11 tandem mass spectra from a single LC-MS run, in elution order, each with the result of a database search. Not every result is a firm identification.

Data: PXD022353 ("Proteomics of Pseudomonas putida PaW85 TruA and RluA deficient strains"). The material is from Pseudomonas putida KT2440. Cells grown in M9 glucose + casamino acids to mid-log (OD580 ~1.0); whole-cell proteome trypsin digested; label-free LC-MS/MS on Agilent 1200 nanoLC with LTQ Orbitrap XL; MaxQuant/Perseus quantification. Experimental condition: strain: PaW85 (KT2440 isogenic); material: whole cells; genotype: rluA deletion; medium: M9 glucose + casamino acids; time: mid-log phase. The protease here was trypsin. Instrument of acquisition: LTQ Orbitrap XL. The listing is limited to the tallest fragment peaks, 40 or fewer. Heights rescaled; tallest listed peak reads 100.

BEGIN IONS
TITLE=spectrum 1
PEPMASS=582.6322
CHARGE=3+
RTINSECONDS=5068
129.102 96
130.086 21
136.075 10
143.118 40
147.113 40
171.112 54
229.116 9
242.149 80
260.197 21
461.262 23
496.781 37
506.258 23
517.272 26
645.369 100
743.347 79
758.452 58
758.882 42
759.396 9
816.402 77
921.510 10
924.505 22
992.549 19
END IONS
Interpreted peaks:
147.113: y1
260.197: y2
758.882: y14^2
506.258: y14^3
816.402: y15^2
229.116: b2
743.347: b14^2
129.102: y1-18
130.086: y1-17
Candidates:
  LDAGSRDGEALRDEIK via the M+1 peak 90%
Theoretical neutral mass: 1743.8751 Da; Intensity explained: 46%; Bond coverage: 4 of 15; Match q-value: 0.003; Neutral mass: 1744.875 Da (M+1 peak)

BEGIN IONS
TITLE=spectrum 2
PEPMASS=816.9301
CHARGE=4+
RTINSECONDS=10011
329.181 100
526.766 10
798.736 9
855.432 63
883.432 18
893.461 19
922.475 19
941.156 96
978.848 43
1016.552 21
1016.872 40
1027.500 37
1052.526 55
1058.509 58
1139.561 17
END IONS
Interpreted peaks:
1052.526: y9
526.766: y9^2
1139.561: y10
798.736: y23^3
855.432: y25^3
941.156: y28^3
978.848: y29^3
1016.552: y30^3
329.181: b3
Candidates:
  SQLLGSLGLSADRTGVQAVAAQSPHGDVMLQR via the M+2 peak 60%
Neutral mass: 3263.691 Da (M+2 peak)

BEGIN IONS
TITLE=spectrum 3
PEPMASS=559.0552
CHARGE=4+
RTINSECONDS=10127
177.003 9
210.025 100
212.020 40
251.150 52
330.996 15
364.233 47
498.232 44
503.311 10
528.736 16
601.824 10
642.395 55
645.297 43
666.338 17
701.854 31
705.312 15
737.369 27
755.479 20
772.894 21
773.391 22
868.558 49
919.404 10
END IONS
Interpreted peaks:
601.824: y9^2
666.338: y10^2
701.854: y11^2
737.369: y12^2
772.894: y13^2
773.391: y13^2 isotope
Candidates:
  MKTTLIAAAEVDRLETWQR via the M+1 peak 90%
Theoretical neutral mass: 2231.1732 Da; Intensity explained: 20%; Bond coverage: 5 of 18; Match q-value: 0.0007; Protein match: Fe-S-oxidoreductase (PP_5042, Q88CY7); Neutral mass: 2232.192 Da (M+1 peak)

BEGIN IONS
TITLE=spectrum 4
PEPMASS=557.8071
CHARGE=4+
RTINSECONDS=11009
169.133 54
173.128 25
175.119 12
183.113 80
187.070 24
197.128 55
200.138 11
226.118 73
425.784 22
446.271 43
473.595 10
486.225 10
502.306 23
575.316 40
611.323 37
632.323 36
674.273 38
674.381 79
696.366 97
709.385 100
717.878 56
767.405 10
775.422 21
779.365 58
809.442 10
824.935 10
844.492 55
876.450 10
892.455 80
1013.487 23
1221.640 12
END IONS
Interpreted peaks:
502.306: y5
775.422: y7
1221.640: y11
611.323: y11^2
709.385: y13^2
486.225: b5
696.366: b7
809.442: b8
226.118: b2-17
717.878: b14-17^2
Candidates:
  NKGGEPLLPVMTTLC[+57.0215]IAAGRK via the M+2 peak 90%
Theoretical neutral mass: 2225.2024 Da; Intensity explained: 36%; Bond coverage: 6 of 20; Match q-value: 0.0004; Protein match: ATP-dependent RNA helicase, specific for 23S rRNA (dbpA, Q88D75); Neutral mass: 2227.199 Da (M+2 peak)

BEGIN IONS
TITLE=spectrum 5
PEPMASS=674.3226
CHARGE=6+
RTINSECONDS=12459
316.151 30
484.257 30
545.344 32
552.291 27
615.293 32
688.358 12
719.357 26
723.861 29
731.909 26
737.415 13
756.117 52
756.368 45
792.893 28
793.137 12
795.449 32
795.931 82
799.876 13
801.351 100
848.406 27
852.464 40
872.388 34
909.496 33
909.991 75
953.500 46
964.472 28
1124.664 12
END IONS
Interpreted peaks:
719.357: y5
848.406: y6
964.472: y23^3
484.257: b4
615.293: b5
801.351: b7
872.388: b8
Candidates:
  TRPEMADAFENLFRPYVEPSRQEPGC[+57.0215]IEYHMLR via the M+2 peak 45%
  TRPEMADAFEN[+0.9840]LFRPYVEPSRQEPGC[+57.0215]IEYHMLR via the M+1 peak 10%
Neutral mass: 4039.892 Da (M+2 peak)

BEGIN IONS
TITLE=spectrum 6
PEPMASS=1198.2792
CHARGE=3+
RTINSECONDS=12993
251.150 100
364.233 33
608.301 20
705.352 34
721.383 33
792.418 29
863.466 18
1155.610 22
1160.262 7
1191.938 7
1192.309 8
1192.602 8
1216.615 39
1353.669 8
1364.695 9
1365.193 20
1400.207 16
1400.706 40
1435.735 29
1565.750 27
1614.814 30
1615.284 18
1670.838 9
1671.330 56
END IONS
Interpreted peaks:
705.352: y6
1216.615: y11
1353.669: y12
1565.750: y14
1364.695: y24^2
1400.207: y25^2
1435.735: y26^2
1670.838: y30^2
251.150: b2
364.233: b3
608.301: b5
721.383: b6
792.418: b7
863.466: b8
1191.938: p-17^3
1365.193: y24^2 isotope
1400.706: y25^2 isotope
1671.330: y30^2 isotope
Candidates:
  LHLDELAATSLETLKLNYPDHPSLVDGEFQPK via the M+2 peak 50%
  LHLDELAATSLETLKLN[+0.9840]YPDHPSLVDGEFQPK via the M+1 peak 35%
  LHLDELAATSLETLKLNYPDHPSLVDGQFEPK via the M+2 peak 5%
Protein match: Outer membrane protein assembly factor BamD (bamD, Q88Q73); Neutral mass: 3591.816 Da (M+2 peak)

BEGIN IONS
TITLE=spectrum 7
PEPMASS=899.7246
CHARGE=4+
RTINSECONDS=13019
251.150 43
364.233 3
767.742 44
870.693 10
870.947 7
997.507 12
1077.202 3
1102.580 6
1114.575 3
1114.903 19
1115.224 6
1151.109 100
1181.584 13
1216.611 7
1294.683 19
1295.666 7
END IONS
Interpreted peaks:
1102.580: y10
997.507: y18^2
1151.109: y21^2
767.742: y21^3
1181.584: b15
1294.683: b16
Candidates:
  AKEAPAAAGATGGAGIPPIPAVDFSKFGEVEEVALTR via the M+1 peak 60%
Neutral mass: 3594.869 Da (M+1 peak)

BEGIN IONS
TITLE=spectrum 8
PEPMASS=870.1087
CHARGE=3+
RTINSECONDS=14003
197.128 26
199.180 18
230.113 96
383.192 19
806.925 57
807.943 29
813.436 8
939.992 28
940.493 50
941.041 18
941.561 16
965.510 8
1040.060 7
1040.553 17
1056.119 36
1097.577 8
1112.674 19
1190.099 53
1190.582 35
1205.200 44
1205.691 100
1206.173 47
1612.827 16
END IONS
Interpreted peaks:
807.943: y14^2
939.992: y16^2
1040.060: y18^2
1097.577: y19^2
1190.099: y21^2
230.113: b2
940.493: y16^2 isotope
1040.553: y18^2 isotope
Candidates:
  TQANN[+0.9840]TVYTDLSVDELVKEALQR 25%
  TQANNTVYTDLSVDELVKEALQ[+0.9840]R 15%
  TQAN[+0.9840]NTVYTDLSVDELVKEALQR 5%
Neutral mass: 2607.304 Da

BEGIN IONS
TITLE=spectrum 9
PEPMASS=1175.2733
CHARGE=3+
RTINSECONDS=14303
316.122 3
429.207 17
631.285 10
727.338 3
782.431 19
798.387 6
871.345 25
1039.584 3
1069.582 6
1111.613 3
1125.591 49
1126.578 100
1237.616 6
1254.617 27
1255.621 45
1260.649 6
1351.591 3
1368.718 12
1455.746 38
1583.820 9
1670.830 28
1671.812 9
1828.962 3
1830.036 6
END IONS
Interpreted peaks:
1126.578: y9
1255.621: y10
1368.718: y11
1455.746: y12
1583.820: y13
1670.830: y14
316.122: b3
429.207: b4
631.285: b6
1237.616: y10-18
727.338: b7-17
798.387: b8-17
Candidates:
  NSNIMAIAPTATIANITGVSQSIEPTYQN[+0.9840]LYVK 60%
  NSNIMAIAPTATIANITGVSQSIEPTYQ[+0.9840]NLYVK 25%
Protein match: Ribonucleoside-diphosphate reductase (nrdA, Q88NM8); Neutral mass: 3522.798 Da

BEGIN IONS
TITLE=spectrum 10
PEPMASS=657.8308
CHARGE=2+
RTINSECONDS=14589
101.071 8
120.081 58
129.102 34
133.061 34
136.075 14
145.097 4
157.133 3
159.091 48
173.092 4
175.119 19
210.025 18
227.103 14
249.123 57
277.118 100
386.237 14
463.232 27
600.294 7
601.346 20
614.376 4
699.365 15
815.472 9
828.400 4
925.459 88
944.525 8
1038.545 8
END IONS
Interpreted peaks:
175.119: y1
600.294: y4
699.365: y5
828.400: y6
925.459: y7
463.232: y7^2
1038.545: y8
277.118: b2
249.123: a2
227.103: internal PQ[+0.9840]
120.081: immonium F
Candidates:
  FELPQ[+0.9840]VFFMR 98%
Theoretical neutral mass: 1313.6478 Da; Intensity explained: 64%; Bond coverage: 6 of 9; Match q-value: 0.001; Protein match: Ribonucleoside-diphosphate reductase (nrdA, Q88NM8); Neutral mass: 1313.647 Da

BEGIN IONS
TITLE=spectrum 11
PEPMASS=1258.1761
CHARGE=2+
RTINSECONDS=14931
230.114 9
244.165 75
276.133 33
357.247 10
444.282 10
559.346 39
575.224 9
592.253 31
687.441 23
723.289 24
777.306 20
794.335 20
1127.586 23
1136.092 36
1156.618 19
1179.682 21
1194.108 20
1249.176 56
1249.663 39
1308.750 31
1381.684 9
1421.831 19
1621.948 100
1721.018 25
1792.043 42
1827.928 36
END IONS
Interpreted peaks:
244.165: y2
357.247: y3
559.346: y5
687.441: y6
1308.750: y11
1421.831: y12
1621.948: y14
1721.018: y15
1792.043: y16
1156.618: y20^2
592.253: b5
723.289: b6
794.335: b7
1827.928: b16
1136.092: b20^2
575.224: b5-17
777.306: b7-17
1127.586: b20-17^2
1249.176: p-17^2
276.133: internal FQ
444.282: internal IKTT
Candidates:
  AMFQNMAVSLIEHELIKTTLPK via the M+1 peak 99%
Theoretical neutral mass: 2513.3386 Da; Intensity explained: 87%; Bond coverage: 11 of 21; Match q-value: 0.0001; Protein match: Large ribosomal subunit protein bL17 (rplQ, Q88QL0); Neutral mass: 2514.338 Da (M+1 peak)